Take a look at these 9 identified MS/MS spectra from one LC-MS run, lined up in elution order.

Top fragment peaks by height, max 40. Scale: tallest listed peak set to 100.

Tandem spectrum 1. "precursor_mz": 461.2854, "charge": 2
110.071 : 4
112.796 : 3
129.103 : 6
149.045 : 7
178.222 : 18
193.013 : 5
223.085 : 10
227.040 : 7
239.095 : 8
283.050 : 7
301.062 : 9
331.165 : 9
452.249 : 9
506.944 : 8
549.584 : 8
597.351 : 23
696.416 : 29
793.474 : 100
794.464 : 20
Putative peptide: KPVVVHSR
Posterior probability: 90%
What each peak is: {"imm(H)": 110.071, "y5": 597.351, "y6": 696.416, "y7": 793.474}

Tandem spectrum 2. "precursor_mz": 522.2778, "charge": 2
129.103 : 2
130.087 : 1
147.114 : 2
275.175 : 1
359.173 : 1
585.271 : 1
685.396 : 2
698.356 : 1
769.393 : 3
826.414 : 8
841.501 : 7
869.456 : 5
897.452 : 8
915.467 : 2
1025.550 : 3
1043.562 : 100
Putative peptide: SDRPELAGAK
Posterior probability: 99%
What each peak is: {"y1-H2O": 129.103, "y1-NH3": 130.087, "y1": 147.114, "y3": 275.175, "b3": 359.173, "b5": 585.271, "y7": 685.396, "b6": 698.356, "b7": 769.393, "b8": 826.414, "y8": 841.501, "a9": 869.456, "b9": 897.452, "prec": 1043.562}

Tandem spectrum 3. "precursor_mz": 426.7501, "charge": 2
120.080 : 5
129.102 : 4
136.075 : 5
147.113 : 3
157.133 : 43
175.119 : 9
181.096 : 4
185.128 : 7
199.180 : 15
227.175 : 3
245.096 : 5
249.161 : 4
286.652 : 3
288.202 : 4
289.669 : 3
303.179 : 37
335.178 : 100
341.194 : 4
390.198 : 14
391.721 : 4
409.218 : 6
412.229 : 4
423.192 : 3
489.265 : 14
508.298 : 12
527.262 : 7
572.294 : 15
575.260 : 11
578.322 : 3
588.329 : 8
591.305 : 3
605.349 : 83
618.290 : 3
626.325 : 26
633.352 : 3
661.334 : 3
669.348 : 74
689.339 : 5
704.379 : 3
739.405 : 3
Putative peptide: LIVDAHGK
Posterior probability: 90%
What each peak is: {"y1-H2O": 129.102, "y1": 147.113, "a2": 199.180, "b2": 227.175, "y3": 341.194, "y4": 412.229, "y5": 527.262, "y6": 626.325, "y7": 739.405}

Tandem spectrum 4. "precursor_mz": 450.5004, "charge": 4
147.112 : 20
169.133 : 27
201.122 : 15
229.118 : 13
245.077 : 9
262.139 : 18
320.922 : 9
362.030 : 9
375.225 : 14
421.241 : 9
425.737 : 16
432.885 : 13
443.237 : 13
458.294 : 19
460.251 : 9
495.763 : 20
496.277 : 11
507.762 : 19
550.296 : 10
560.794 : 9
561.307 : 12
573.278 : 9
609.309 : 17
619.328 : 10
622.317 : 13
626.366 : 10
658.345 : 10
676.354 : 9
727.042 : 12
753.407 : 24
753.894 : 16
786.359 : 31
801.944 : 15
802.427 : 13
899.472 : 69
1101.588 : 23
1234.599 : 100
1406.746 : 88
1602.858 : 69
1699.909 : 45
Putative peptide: VPPVSNRPHEVEPTIK
Posterior probability: 90%
What each peak is: {"y1": 147.112, "a2": 169.133, "y4": 458.294, "y13(2+)": 753.407, "y12": 1406.746, "y14": 1602.858, "y15": 1699.909}

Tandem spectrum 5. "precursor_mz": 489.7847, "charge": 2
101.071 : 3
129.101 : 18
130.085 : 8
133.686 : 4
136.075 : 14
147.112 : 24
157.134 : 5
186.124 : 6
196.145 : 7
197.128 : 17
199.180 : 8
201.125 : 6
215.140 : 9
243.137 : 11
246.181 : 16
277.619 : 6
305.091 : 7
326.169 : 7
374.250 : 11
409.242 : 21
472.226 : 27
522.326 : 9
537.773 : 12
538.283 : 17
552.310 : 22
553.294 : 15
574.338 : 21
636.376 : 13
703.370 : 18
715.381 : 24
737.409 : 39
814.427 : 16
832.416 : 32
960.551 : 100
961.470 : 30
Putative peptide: QLTNIYVK
Posterior probability: 99%
What each peak is: {"a1": 101.071, "y1-H2O": 129.101, "y1-NH3": 130.085, "imm(Y)": 136.075, "y1": 147.112, "y2": 246.181, "b3-NH3": 326.169, "y3": 409.242, "y4": 522.326, "b5-H2O": 552.310, "b5-NH3": 553.294, "y5": 636.376, "b6-H2O": 715.381, "y6": 737.409, "b7-H2O": 814.427}

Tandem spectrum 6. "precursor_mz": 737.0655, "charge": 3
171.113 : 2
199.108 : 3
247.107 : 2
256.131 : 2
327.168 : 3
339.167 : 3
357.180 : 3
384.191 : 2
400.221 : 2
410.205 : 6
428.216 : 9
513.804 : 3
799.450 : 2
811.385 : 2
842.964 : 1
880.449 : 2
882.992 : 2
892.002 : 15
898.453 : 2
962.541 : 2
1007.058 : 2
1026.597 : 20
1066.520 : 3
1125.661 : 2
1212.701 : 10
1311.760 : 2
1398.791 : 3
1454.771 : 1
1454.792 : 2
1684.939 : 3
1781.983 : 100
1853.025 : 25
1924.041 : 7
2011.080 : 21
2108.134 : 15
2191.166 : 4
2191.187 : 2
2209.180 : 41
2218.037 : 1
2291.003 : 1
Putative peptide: TPSAAPSGAASVSVPADRVEVLK
Posterior probability: 99%
What each peak is: {"a2": 171.113, "b2": 199.108, "int PSA": 256.131, "int PSAA": 327.168, "b4-H2O": 339.167, "b4": 357.180, "int PSGAA": 384.191, "a5": 400.221, "b5-H2O": 410.205, "b5": 428.216, "y9(2+)": 513.804, "y16(2+)": 799.450, "b10": 811.385, "y17(2+)": 842.964, "y18-NH3(2+)": 882.992, "y20(2+)": 962.541, "y9": 1026.597, "b13-H2O": 1066.520, "y10": 1125.661, "y11": 1212.701, "y12": 1311.760, "y13": 1398.791, "y17": 1684.939, "y18": 1781.983, "y19": 1853.025, "y20": 1924.041, "y21": 2011.080, "y22": 2108.134, "prec": 2209.180}

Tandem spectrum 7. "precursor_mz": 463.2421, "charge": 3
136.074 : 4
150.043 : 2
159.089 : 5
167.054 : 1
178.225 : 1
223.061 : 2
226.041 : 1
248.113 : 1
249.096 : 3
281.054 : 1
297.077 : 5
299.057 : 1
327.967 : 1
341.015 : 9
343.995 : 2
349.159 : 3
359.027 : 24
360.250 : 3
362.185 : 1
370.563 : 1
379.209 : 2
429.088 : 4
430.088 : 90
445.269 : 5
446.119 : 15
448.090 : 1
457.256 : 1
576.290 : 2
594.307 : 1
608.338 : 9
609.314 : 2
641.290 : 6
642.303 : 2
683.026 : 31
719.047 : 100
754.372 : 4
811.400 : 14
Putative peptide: QHLQSWYANLK
Posterior probability: 90%
What each peak is: {"imm(Y)": 136.074, "imm(W)": 159.089, "b2-H2O": 248.113, "b2-NH3": 249.096, "b3-NH3": 362.185, "b3": 379.209, "y4": 445.269, "b5-H2O": 576.290, "b5": 594.307, "y5": 608.338}

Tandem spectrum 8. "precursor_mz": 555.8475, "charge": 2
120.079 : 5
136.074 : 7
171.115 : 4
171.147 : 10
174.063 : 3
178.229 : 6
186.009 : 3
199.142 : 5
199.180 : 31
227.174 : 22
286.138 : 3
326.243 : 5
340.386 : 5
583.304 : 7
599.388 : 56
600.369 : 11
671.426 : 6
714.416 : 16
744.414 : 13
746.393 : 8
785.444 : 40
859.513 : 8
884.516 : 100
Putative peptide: LIVADPTIIR
Posterior probability: 90%
What each peak is: {"a2": 199.180, "b2": 227.174, "int VAD": 286.138, "b3": 326.243, "y5": 599.388, "y6": 714.416, "y7": 785.444, "y8": 884.516}

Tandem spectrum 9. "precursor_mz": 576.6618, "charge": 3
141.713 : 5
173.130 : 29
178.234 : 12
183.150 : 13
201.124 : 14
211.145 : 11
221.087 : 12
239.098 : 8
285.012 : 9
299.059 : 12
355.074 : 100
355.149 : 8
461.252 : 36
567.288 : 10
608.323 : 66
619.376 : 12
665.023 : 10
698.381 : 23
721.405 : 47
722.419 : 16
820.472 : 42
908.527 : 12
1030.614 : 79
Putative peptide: SLESPIAPIVIFATNR
Posterior probability: 90%
What each peak is: {"a2": 173.130, "int PI-CO": 183.150, "b2": 201.124, "int PI": 211.145, "y4": 461.252, "y5": 608.323, "b7": 698.381, "y6": 721.405, "y7": 820.472, "b9": 908.527, "y9": 1030.614}

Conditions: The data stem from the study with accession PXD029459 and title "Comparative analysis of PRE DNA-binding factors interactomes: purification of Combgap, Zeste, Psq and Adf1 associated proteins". The sample analysed here came from Drosophila melanogaster. Protease used: trypsin. For these measurements the instrument was Orbitrap Fusion Lumos.